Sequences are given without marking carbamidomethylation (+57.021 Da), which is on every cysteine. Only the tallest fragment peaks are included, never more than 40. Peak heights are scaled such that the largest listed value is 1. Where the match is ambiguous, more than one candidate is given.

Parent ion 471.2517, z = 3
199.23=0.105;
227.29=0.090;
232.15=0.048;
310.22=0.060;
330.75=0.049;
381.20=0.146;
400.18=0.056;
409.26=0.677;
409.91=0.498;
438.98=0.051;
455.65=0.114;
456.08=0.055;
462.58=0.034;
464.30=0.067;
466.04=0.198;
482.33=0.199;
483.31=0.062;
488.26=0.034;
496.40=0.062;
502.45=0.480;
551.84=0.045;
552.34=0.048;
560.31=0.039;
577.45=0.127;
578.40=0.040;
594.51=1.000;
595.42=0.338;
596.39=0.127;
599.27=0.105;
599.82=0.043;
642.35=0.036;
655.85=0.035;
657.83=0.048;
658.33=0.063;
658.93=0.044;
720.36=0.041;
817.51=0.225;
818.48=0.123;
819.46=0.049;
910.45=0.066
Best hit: PPLSSIPCLHYK (99%)
Modifications: only the fixed ones
Elemental formula: C65H102N16O17S
Mass error: +0.2 ppm
Explained intensity: 33%
Backbone bonds with an ion: 6 of 11
Protein's organism: Homo sapiens
Neutral mass: 1410.733 Da
Specificity: one end was not made by the enzyme
Residues the ladder does not order: P2-S5, L9-H10, Y11-K12
Annotation:
310.22  y2
409.26  y6^2
464.30  b5-H2O
466.04  y7^2
482.33  b5
551.84  b10^2
560.31  y4
577.45  b6-H2O
578.40  b6-H2O isotope
657.83  y11^2
720.36  y5
817.51  y6
818.48  y6 isotope

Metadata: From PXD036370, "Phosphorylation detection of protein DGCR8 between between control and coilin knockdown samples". Sample from Homo sapiens. Sample conditions: material: DGCR8 protein gel band; genotype: coilin knockdown; extract: in-gel tryptic digest. The protein sample was treated with trypsin for digestion. The spectra come from Orbitrap Fusion, and fragmentation was by CID. MS2 resolution: low (0.5 m/z tolerance).